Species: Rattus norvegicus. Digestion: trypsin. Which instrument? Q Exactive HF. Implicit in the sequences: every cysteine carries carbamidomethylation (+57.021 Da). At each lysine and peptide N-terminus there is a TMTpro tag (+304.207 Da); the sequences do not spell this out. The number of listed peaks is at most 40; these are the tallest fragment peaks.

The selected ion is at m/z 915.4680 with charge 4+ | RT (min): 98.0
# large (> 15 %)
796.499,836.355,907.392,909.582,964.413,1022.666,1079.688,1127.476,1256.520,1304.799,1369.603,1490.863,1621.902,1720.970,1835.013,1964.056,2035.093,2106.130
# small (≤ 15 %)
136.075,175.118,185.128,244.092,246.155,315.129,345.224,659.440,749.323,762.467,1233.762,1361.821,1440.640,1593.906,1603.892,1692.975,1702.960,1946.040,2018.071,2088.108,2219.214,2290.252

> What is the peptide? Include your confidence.
ILGAHILGPGAGEMVNEAALALEYGASCEDVAR
Conf.: 99%
Alternatives: none found

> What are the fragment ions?
y1 175.118, y2 246.155, y3 345.224, y6 749.323, y7 836.355, y8 907.392, y9 964.413, y10 1127.476, y11 1256.520, y12 1369.603, y13 1440.640, b4 659.440, b5 796.499, b6 909.582, b7 1022.666, b8 1079.688, b10 1233.762, b11 1304.799, b12 1361.821, b13 1490.863, b14 1621.902, b15 1720.970, b16 1835.013, b17 1964.056, b18 2035.093, b19 2106.130, b20 2219.214, b21 2290.252, b14-H2O 1603.892, b15-H2O 1702.960, b17-H2O 1946.040, b18-NH3 2018.071, b19-H2O 2088.108, a14 1593.906, a15 1692.975, int(AL) 185.128, int(NE) 244.092, int(NEA) 315.129, imm(Y) 136.075

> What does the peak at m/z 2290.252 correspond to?
The signal at m/z 2290.252 is annotated b21: the first 21 residues (ILGAHILGPGAGEMVNEAALA), charge 1+.

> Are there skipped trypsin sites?
No missed sites.

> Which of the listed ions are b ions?
b4, b5, b6, b7, b8, b10, b11, b12, b13, b14, b15, b16, b17, b18, b19, b20 and b21.